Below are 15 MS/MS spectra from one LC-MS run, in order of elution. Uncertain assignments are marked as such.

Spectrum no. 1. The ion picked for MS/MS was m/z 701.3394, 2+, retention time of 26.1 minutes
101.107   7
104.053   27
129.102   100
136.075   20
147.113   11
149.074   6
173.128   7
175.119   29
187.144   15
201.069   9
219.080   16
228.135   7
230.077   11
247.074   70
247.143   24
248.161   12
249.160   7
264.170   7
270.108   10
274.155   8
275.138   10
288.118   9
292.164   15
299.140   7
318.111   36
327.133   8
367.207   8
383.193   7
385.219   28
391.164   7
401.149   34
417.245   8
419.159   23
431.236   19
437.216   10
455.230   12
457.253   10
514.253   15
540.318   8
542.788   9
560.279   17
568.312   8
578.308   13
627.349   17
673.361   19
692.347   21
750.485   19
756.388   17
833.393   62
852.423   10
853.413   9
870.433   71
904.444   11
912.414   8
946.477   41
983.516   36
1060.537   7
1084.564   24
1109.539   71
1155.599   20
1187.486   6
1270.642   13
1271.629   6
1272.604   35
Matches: none found
Observed mass: 1400.664 Da

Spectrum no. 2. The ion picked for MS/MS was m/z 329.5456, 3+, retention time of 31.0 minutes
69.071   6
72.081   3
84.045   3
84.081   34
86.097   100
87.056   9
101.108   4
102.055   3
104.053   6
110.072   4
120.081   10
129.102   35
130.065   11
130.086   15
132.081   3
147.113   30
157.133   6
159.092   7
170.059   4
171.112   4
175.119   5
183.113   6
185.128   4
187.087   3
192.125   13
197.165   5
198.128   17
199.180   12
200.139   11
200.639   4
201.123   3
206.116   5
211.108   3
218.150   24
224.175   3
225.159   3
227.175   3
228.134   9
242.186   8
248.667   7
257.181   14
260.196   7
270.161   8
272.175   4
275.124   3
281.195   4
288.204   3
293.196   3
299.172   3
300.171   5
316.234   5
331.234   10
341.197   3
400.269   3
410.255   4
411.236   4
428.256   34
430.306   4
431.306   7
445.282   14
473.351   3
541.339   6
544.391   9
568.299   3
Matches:
1) KLWINLAK with an M+1 precursor, high, 99%
Observed mass: 985.615 Da (M+1 peak)
Ions assigned:
84.08	imm. K-NH3
86.10	imm. L/I
87.06	imm. N
101.11	a1
129.10	y1-H2O
130.09	y1-NH3
147.11	y1
157.13	LA-CO internal
159.09	imm. W
185.13	LA internal
200.14	y2-H2O
201.12	y2-NH3
218.15	y2
224.18	b2-H2O
225.16	b2-NH3
228.13	IN internal
242.19	b2
272.18	LW-CO internal
299.17	NLA internal
300.17	LW internal
331.23	y3
400.27	a3
410.26	b3-H2O
411.24	b3-NH3

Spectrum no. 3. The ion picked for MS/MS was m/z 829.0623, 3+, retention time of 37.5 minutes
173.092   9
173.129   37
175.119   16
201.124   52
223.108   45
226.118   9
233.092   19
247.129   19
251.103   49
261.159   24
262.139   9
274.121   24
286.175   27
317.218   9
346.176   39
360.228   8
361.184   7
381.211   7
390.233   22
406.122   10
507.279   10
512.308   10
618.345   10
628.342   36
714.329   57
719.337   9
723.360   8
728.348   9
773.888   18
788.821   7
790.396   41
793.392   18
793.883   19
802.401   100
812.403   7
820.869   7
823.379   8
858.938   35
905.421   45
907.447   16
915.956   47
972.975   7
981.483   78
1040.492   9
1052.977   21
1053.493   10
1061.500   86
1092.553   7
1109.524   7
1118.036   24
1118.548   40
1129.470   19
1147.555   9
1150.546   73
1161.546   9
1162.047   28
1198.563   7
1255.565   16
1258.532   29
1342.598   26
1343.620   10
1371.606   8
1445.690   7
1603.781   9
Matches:
1) YSLC(cam)MNIGTGIQNKN(deam)GDIDKDK, high, 98%
Error: +1.0 ppm | Observed mass: 2484.165 Da
Ions assigned:
173.13	SL-CO internal
201.12	SL internal
223.11	a2
233.09	b2-H2O
251.10	b2
262.14	y2
274.12	LC(cam) internal
346.18	b3-H2O
390.23	y3
406.12	C(cam)MN internal
618.35	y5
723.36	y13++
773.89	y14++
790.40	y7
793.39	y15-H2O++
793.88	y15-NH3++
802.40	y15++
823.38	p-NH3+++
858.94	y16++
905.42	y8
907.45	y17-NH3++
915.96	y17++
972.98	y18-NH3++
981.48	y18++
1052.98	y19-NH3++
1061.50	y19++
1109.52	y20-NH3++
1118.04	y20++
1147.56	y10
1161.55	y21++
1603.78	y15

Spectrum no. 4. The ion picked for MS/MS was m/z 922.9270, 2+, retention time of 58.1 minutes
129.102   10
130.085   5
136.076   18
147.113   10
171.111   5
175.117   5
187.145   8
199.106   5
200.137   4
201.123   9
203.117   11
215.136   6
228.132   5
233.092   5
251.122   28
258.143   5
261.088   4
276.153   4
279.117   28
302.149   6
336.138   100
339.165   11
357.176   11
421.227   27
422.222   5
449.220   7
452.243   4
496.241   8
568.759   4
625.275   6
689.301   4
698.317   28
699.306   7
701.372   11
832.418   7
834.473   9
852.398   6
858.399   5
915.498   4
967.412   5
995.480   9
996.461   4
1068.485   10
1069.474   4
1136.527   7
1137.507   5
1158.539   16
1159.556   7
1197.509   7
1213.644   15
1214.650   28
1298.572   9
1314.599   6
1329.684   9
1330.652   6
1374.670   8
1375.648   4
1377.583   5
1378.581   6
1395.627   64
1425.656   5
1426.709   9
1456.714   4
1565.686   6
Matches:
1) FMGLPTETDNLEGYEK with an M+1 precursor, high, 99%
Observed mass: 1843.839 Da (M+1 peak)
Ions assigned:
129.10	y1-H2O
130.09	y1-NH3
136.08	imm. Y
147.11	y1
171.11	GL internal
199.11	PT internal
200.14	NL-CO internal
228.13	NL internal
251.12	a2
258.14	y2-H2O
276.15	y2
279.12	b2
336.14	b3
339.17	NLE-H2O internal
357.18	NLE internal
421.23	a4
449.22	b4
496.24	y4
625.28	y5
698.32	y12++
852.40	y7
1068.49	y9
1298.57	y11
1395.63	y12

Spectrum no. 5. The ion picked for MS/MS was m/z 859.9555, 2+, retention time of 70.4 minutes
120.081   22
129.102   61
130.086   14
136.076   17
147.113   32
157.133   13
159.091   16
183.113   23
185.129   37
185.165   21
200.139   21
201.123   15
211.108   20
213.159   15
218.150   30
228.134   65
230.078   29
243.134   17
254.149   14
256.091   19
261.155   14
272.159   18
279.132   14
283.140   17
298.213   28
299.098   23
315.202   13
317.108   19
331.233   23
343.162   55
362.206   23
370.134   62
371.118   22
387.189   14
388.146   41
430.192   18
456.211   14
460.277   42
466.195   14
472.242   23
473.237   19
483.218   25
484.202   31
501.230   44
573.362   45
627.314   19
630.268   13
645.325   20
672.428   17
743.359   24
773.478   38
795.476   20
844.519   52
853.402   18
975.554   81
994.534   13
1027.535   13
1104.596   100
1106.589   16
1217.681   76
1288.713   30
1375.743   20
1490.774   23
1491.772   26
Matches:
1) INDSALEMATVIEIAK with an M+1 precursor, high, 99%
Observed mass: 1717.896 Da (M+1 peak)
Ions assigned:
129.10	y1-H2O
130.09	y1-NH3
147.11	y1
157.13	AL-CO internal
185.13	AL internal
185.17	VI-CO internal
200.14	a2
201.12	y2-NH3
211.11	b2-NH3
213.16	VI internal
218.15	y2
228.13	b2
230.08	ND internal
243.13	LE internal
254.15	SAL-H2O internal
272.16	SAL internal
299.10	NDS-H2O internal
317.11	NDS internal
331.23	y3
343.16	b3
387.19	DSAL internal
388.15	NDSA internal
430.19	b4
460.28	y4
473.24	a5
483.22	b5-H2O
484.20	b5-NH3
501.23	b5
573.36	y5
672.43	y6
743.36	b7
773.48	y7
844.52	y8
975.55	y9
1104.60	y10
1217.68	y11
1288.71	y12
1375.74	y13
1490.77	y14
1491.77	y14 isotope

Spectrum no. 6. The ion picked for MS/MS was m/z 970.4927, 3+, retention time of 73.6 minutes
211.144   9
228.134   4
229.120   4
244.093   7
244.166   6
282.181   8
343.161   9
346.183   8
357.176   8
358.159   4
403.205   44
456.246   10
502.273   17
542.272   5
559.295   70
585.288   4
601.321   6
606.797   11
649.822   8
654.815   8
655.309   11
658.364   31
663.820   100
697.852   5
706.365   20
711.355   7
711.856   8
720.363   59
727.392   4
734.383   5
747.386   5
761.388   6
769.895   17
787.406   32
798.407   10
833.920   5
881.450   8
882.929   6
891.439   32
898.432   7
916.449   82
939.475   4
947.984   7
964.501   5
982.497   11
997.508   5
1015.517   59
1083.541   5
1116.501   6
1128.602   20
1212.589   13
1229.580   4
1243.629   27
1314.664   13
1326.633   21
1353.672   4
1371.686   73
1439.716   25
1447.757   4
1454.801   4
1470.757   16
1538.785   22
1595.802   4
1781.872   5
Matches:
1) PIASLDHFTTENLVGADLVEEVGVGGNR, high, 99%
Error: -0.1 ppm | Observed mass: 2908.456 Da
Ions assigned:
211.14	b2
228.13	NL internal
229.12	LD internal
244.09	EN internal
282.18	b3
343.16	VGAD internal
346.18	y3
357.18	ENL internal
358.16	VEE internal
403.21	y4
456.25	ENLV internal
502.27	y5
542.27	b10++
559.30	y6
606.80	b11++
654.82	b12-H2O++
655.31	b12-NH3++
658.36	y7
663.82	b12++
711.36	b13-H2O++
711.86	b13-H2O++ isotope
720.36	b13++
734.38	b7
761.39	b14-NH3++
769.90	b14++
787.41	y8
798.41	b15++
833.92	b16++
881.45	b8
882.93	b17-NH3++
891.44	b17++
898.43	y9-H2O
916.45	y9
939.48	b18-NH3++
947.98	b18++
982.50	b9
997.51	b19++
1015.52	y10
1083.54	b10
1128.60	y11
1212.59	b11
1243.63	y12
1314.66	y13
1326.63	b12
1353.67	y14-H2O
1371.69	y14
1439.72	b13
1470.76	y15
1538.79	b14
1595.80	b15
1781.87	b17

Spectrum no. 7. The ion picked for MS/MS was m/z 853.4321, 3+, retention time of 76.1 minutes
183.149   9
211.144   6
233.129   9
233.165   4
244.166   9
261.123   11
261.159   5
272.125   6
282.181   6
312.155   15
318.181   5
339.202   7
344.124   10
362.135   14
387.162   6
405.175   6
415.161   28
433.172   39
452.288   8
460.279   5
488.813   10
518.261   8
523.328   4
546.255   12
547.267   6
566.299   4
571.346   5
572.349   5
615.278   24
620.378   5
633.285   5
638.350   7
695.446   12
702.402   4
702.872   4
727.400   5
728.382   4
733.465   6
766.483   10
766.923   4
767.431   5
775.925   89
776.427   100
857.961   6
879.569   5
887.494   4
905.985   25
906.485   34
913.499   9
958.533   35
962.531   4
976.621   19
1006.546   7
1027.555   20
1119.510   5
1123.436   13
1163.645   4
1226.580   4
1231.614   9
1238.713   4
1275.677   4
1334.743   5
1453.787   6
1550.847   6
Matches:
1) RGFEVIYMTEPIDEYVVQQLK with an M+1 precursor, very low, 15%
2) RGFEVIYMTEPIDEYVVQ(deam)QLK, very low, 15%
3) RGFEVIYMTEPIDEYVVQQ(deam)LK, very low, 10%
4) SLENKGLDNVAFNHSSEDIKNVK, very low, 5%
Observed mass: 2557.274 Da (M+1 peak)
Ions assigned for the first candidate:
702.40	b6
1006.55	y8
1226.58	b10

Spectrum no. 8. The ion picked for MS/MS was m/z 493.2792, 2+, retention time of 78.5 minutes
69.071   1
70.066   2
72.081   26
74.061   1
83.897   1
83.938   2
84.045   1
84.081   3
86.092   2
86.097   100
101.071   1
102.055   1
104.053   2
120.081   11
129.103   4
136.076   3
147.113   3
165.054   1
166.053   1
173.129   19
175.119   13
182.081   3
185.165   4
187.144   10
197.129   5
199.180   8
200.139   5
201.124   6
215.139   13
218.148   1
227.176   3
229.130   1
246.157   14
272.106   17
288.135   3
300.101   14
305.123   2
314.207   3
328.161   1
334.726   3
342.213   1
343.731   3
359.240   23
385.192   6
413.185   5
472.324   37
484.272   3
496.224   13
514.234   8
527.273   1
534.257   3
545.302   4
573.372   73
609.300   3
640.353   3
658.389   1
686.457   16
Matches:
1) C(pyrocam)GVITLLAR, medium, 70%
Observed mass: 984.544 Da
Ions assigned:
72.08	imm. V
74.06	imm. T
86.10	imm. L/I
175.12	y1
187.14	IT-CO internal
197.13	IT-H2O internal
199.18	LL-CO internal
215.14	IT internal
227.18	LL internal
229.13	y2-NH3
246.16	y2
272.11	a3
300.10	b3
314.21	VIT internal
334.73	y6-H2O++
342.21	y3-NH3
343.73	y6++
359.24	y3
385.19	a4
413.19	b4
472.32	y4
484.27	p-H2O++
496.22	b5-H2O
514.23	b5
573.37	y5
686.46	y6

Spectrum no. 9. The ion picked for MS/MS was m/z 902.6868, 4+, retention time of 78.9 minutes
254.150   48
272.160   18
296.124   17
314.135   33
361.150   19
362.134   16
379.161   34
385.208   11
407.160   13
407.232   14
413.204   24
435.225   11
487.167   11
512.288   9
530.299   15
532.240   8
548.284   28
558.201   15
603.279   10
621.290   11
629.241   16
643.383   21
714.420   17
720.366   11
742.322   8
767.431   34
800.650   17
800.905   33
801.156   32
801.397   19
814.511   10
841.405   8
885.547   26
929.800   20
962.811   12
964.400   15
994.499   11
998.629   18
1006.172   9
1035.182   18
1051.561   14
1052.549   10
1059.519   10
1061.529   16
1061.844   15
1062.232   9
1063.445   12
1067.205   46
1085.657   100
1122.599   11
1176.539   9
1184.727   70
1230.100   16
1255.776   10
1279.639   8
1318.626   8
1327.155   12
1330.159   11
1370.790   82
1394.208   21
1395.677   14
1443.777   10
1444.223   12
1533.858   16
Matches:
1) GDAYPSEVGATVNQVMHELNFSHAYQLVWQSK with an M+2 precursor, fairly high, 90%
Observed mass: 3606.718 Da (M+2 peak)
Ions assigned:
379.16	a4
407.16	b4
548.28	y4
929.80	y24+++
962.81	y25+++
1051.56	y8
1059.52	y17++
1067.21	y28+++
1122.60	y9
1230.10	y20++
1279.64	y21++
1330.16	y22++
1394.21	y24++

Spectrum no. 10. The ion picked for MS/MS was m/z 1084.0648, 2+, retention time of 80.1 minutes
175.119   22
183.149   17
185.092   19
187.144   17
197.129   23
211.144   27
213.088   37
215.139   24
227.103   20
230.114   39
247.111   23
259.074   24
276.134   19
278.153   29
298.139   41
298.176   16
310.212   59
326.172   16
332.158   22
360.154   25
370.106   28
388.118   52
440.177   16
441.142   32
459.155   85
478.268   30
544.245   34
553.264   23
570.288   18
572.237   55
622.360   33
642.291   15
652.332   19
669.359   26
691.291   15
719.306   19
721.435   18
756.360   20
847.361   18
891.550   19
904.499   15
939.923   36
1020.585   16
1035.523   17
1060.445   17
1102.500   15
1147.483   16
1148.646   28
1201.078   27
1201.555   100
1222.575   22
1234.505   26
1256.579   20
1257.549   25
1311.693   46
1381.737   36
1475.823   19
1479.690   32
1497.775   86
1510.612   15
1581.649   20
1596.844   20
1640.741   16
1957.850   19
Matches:
1) SSANPLVWYQEGIVSFGALK with an M+1 precursor, fairly high, 90%
Observed mass: 2166.115 Da (M+1 peak)
Ions assigned:
276.13	FGA internal
310.21	PLV internal
332.16	a4
360.15	b4
440.18	b5-NH3
553.26	b6-NH3
570.29	b6
622.36	y6
652.33	b7-NH3
669.36	b7
721.44	y7
891.55	y9
1020.59	y10
1148.65	y11
1311.69	y12
1497.78	y13
1596.84	y14

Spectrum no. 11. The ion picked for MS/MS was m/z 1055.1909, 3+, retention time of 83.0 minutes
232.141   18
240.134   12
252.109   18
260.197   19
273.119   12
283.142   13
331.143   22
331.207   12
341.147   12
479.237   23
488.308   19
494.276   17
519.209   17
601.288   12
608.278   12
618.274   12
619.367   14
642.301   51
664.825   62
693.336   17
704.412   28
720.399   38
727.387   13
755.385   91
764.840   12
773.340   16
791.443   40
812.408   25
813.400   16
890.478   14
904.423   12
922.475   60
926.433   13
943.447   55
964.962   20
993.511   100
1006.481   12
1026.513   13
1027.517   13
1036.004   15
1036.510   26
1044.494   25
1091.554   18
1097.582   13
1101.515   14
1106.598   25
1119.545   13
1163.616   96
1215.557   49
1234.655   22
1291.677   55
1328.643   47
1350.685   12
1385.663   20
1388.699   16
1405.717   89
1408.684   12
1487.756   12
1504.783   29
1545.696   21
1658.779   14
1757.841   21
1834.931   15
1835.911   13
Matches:
1) HNLNYIGMTGNIGC(cam)LVNGAGLAMATMDIIK with an M+1 precursor, high, 99%
Observed mass: 3162.551 Da (M+1 peak)
Ions assigned:
252.11	b2
260.20	y2
273.12	TGN internal
331.14	IGC(cam) internal
479.24	b4
488.31	y4
608.28	b11++
642.30	b5
664.83	b12++
693.34	b13++
720.40	y6
727.39	a6
755.39	b6
764.84	b14-NH3++
812.41	b7
922.48	y8
943.45	b8
964.96	b18++
993.51	y9
1044.49	b9
1101.52	b10
1106.60	y10
1163.62	y11
1215.56	b11
1234.66	y12
1291.68	y13
1328.64	b12
1385.66	b13
1388.70	y14-NH3
1405.72	y14
1487.76	y15-NH3
1504.78	y15
1545.70	b14
1658.78	b15
1757.84	b16
1834.93	y18

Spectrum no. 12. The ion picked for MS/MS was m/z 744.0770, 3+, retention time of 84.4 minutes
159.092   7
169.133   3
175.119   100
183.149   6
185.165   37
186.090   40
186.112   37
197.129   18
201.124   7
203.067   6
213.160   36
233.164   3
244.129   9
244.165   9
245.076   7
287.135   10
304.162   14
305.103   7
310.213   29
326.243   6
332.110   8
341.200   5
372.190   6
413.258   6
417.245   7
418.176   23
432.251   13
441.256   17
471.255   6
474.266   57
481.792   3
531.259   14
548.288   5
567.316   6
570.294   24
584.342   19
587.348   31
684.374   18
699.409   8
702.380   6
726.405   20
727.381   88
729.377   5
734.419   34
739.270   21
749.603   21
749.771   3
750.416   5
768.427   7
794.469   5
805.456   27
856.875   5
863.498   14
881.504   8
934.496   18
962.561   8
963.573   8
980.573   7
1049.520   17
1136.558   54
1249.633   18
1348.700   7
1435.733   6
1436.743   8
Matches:
1) IVLSGNPLSVISDEAFIGLER with an M+1 precursor, high, 99%
Observed mass: 2229.209 Da (M+1 peak)
Ions assigned:
175.12	y1
185.17	a2
201.12	LS internal
203.07	SD internal
213.16	b2
245.08	DE internal
287.14	y2-NH3
304.16	y2
326.24	b3
332.11	SDE internal
417.25	y3
474.27	y4
567.32	b6-NH3
584.34	b6
587.35	y5
734.42	y6
794.47	b8
805.46	y7
863.50	b9-H2O
881.50	b9
934.50	y8
962.56	b10-H2O
980.57	b10
1049.52	y9
1136.56	y10
1249.63	y11
1348.70	y12
1435.73	y13
1436.74	y13 isotope

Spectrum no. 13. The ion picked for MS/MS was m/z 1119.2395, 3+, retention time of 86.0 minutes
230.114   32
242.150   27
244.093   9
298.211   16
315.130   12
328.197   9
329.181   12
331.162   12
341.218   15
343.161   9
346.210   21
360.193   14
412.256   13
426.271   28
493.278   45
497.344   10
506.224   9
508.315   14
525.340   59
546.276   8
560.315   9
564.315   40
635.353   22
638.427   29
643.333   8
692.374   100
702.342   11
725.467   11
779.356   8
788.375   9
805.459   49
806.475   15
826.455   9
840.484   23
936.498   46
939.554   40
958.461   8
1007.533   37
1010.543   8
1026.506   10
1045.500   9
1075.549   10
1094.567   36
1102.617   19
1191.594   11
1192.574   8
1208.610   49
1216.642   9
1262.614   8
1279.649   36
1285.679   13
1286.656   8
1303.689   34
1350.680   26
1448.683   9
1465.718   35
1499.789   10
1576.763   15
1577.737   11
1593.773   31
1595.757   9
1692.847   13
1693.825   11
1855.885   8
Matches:
1) AILQVLSDVYNSPVYVQDAANSAMLGAAFQAK with an M+1 precursor, high, 99%
Observed mass: 3354.697 Da (M+1 peak)
Ions assigned:
242.15	LQ internal
244.09	QD internal
298.21	b3
315.13	QDA internal
328.20	y3-H2O
329.18	y3-NH3
341.22	LQV internal
343.16	VQD internal
346.21	y3
360.19	PVY internal
426.27	b4
493.28	y4
497.34	a5
506.22	YVQD internal
508.32	b5-NH3
525.34	b5
564.32	y5
635.35	y6
638.43	b6
692.37	y7
702.34	PVYVQD internal
805.46	y8
840.48	b8
936.50	y9
939.55	b9
1007.53	y10
1026.51	y20++
1094.57	y11
1102.62	b10
1191.59	y12-NH3
1208.61	y12
1262.61	y13-NH3
1279.65	y13
1285.68	b12-H2O
1286.66	b12-NH3
1303.69	b12
1350.68	y14
1448.68	y15-NH3
1465.72	y15
1593.77	y16
1692.85	y17

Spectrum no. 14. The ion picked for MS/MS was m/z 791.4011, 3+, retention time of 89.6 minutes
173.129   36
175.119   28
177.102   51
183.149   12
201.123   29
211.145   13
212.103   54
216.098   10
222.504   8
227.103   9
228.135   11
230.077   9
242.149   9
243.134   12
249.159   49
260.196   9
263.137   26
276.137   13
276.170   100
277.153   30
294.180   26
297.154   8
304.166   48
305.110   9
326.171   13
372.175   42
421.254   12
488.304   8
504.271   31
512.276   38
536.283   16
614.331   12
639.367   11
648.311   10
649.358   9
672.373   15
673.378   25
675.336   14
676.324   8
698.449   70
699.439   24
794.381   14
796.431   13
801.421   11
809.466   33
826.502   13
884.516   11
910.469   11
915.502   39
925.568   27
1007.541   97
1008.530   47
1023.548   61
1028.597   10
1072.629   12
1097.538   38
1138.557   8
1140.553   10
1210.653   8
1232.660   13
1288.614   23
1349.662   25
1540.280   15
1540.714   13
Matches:
1) YLMPLFQQPGGMPNFLDFVR with an M+2 precursor, high, 98%
Observed mass: 2371.181 Da (M+2 peak)
Ions assigned:
175.12	y1
212.10	PGG internal
249.16	a2
277.15	b2
421.25	y3
504.27	y8++
536.28	y4
614.33	PLFQQ internal
649.36	y5
675.34	y12++
794.38	y14-H2O++
796.43	y6
910.47	y7
1007.54	y8
1138.56	y9
1349.66	y12

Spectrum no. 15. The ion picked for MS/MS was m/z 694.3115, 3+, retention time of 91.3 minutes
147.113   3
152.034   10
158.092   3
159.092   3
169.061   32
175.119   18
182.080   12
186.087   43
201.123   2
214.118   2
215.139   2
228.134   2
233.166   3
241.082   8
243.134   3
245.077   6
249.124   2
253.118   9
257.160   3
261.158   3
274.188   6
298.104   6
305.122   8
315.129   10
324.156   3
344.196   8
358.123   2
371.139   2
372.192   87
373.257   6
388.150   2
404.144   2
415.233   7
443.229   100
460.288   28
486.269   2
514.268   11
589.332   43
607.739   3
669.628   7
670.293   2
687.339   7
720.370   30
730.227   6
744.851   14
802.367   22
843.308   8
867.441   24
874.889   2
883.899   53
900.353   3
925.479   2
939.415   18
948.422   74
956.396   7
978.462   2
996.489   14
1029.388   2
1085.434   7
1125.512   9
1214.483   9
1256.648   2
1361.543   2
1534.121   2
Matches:
1) GQEYDDLIEEFMESVVR with a sodium ion in place of a proton (+21.982 Da) (unlocalised), fairly high, 90%
Observed mass: 2079.913 Da
Ions assigned:
158.09	a2
169.06	b2-NH3
175.12	y1
186.09	b2
215.14	IE-CO internal
243.13	IE internal
257.16	y2-NH3
274.19	y2
298.10	b3-NH3
315.13	b3
373.26	y3
460.29	y4
589.33	y5
720.37	y6
730.23	b6
744.85	y12++
802.37	y13++
843.31	b7
867.44	y7
874.89	y14-H2O++
883.90	y14++
939.42	y15-H2O++
948.42	y15++
956.40	b8
978.46	y8-H2O
996.49	y8
1085.43	b9
1125.51	y9
1214.48	b10
1361.54	b11

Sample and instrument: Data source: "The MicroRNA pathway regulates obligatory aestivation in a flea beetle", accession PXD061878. The material is from Psylliodes chrysocephalus. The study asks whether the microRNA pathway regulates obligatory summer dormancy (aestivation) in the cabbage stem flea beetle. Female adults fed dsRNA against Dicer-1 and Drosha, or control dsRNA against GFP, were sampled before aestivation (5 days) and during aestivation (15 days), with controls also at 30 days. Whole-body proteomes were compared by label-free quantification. The digesting enzyme was trypsin. Instrument: Q Exactive, HCD.